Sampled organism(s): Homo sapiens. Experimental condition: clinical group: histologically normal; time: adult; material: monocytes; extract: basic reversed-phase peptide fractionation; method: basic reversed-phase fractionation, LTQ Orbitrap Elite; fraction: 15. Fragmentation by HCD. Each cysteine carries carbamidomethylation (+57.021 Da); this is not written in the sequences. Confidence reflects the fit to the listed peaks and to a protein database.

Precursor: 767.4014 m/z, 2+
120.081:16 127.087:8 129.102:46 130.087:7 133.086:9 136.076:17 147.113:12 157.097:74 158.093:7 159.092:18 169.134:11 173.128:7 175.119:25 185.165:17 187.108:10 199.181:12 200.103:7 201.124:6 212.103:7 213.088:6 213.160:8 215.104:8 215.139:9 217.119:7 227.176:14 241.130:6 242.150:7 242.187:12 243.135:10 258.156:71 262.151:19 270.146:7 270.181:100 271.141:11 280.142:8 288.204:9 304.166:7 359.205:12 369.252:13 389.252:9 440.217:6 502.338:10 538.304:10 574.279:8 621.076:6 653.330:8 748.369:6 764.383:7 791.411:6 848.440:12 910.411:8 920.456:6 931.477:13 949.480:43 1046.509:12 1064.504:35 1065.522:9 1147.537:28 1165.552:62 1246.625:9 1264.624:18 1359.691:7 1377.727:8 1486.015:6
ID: [Carbamyl]-LLVTDTGCEILTR
Probability: 0.99
Modified residues: carbamylation on the N-terminus | Calculated monoisotopic mass: 1532.7868 Da | Mass error: +0.9 ppm | Matched intensity: 70% | Backbone bonds with an ion: 10 of 12 | Measured neutral mass: 1532.788 Da | Order not fixed by the main ion series: C8-E9, L11-T12
Explained peaks: 175.119 [y1 +R] | 389.252 [y3 +LT] | 502.338 [y4 +I] | 791.411 [y6 +CE] | 848.440 [y7 +G] | 949.480 [y8 +T] | 1064.504 [y9 +D] | 1165.552 [y10 +T] | 1264.624 [y11 +V] | 1377.727 [y12 +L] | 157.097 [b1 +[Carbamyl]-L] | 270.181 [b2 +L] | 369.252 [b3 +V] | 1359.691 [b12] | 158.093 [y1-NH3] | 258.156 [y2-H2O] | 931.477 [y8-H2O] | 1046.509 [y9-H2O] | 1147.537 [y10-H2O] | 574.279 [y10-H2O 2+] | 1246.625 [y11-H2O] | 129.102 [a1] | 242.187 [a2] | 173.128 [VT-CO internal] | 185.165 [LV-CO internal] | 199.181 [IL-CO internal] | 201.124 [VT internal] | 213.160 [LV internal] | 215.139 [LT internal] | 227.176 [IL internal] | 243.135 [EI internal]